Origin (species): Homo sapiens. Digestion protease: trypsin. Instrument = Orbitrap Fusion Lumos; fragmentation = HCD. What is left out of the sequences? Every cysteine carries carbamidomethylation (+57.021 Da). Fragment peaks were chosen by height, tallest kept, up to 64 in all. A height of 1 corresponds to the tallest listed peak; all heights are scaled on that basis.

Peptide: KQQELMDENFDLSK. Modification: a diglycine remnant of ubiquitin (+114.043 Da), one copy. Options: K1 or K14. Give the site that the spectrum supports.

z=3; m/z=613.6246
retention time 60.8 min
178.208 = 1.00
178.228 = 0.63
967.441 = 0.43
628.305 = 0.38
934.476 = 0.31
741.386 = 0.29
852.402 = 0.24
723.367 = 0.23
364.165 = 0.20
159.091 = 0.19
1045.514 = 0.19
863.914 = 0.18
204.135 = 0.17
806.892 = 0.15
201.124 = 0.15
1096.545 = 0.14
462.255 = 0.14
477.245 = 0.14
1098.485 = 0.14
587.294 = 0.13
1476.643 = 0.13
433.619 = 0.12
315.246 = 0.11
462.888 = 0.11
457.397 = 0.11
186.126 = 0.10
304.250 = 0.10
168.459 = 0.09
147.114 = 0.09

The modification is on K1: K(+114.04)QQELMDENFDLSK. On the basis of b4 at 628.305, b5 at 741.386 and y8 at 967.441, the site that fits is K1, not K14.

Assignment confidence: 99%
Fragment assignments:
mz,ion
147.114,y1
462.255,y4
628.305,b4
723.367,y6
741.386,b5
852.402,y7
967.441,y8
1098.485,y9